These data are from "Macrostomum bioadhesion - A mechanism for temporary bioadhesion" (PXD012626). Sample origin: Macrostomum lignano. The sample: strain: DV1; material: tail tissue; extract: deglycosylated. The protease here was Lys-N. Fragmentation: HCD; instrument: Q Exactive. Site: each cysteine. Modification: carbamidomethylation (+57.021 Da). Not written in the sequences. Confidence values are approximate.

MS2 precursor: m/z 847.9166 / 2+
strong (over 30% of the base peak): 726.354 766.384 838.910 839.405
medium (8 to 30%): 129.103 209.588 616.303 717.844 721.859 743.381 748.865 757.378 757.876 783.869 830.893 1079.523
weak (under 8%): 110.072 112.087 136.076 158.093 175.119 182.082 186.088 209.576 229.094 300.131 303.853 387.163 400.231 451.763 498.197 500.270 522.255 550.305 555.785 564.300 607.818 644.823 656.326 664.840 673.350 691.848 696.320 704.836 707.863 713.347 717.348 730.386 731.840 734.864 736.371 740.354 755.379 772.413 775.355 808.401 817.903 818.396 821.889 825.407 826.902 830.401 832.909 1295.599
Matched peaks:
182.08  y1+ +Y
1079.52  y9+
1295.60  y11+ +SE
726.35  y12++ +R
783.87  y13++ +D
400.23  b3+ +KDR
616.30  b5+ +SE
772.41  b6+ +R
500.27  b8++ +LN
564.30  b9++ +Q
607.82  b10++ +S
664.84  b11++ +N
721.86  b12++ +N
757.38  b13++ +A
717.35  y12-H2O++
717.84  y12-NH3++
775.36  y13-NH3++
755.38  b6-NH3+
555.79  b9-NH3++
656.33  b11-NH3++
713.35  b12-NH3++
748.87  b13-NH3++
838.91  prec-H2O++
839.41  prec-NH3++
158.09  internal NA-CO
186.09  internal NA
229.09  internal NN
300.13  internal NNA
387.16  internal SNNA
112.09  imm R-NH3
136.08  imm Y
757.88  b13++ isotope
Peptide: KDRSERLNQSNNAY 0.99
PTMs: none | Theoretical neutral mass: 1693.8132 Da | Share of listed intensity explained: 66% | Backbone bonds with an ion: 11 of 13 | Stretches of unproven order: S4-E5, L7-N8